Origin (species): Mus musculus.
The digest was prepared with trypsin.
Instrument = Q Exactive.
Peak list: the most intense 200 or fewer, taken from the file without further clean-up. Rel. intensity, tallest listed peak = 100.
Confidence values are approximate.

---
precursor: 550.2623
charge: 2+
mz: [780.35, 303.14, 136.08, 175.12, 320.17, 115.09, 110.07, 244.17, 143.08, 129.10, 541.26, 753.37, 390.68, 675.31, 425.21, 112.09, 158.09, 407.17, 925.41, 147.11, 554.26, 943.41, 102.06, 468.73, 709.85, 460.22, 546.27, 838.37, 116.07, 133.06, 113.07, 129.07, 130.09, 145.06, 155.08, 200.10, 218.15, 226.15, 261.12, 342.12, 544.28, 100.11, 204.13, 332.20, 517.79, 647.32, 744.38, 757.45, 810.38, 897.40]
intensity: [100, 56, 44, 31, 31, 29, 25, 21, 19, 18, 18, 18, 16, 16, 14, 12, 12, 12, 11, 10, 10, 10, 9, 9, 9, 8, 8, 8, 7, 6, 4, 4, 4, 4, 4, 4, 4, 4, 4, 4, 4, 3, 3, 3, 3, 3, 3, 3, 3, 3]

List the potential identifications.
YRPEEYSR (prob. 99%)

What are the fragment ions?
y1+ 175.12 | y3+ 425.21 | y4+ 554.26 | y6+ 780.35 | y6++ 390.68 | y7++ 468.73 | b2+ 320.17 | b4+ 546.27 | b5+ 675.31 | b6+ 838.37 | b7+ 925.41 | y1-NH3+ 158.09 | y7-NH3++ 460.22 | b2-NH3+ 303.14 | a5+ 647.32 | a6+ 810.38 | parent-H2O++ 541.26 | imm(E) 102.06 | imm(R-NH3) 112.09 | imm(Y) 136.08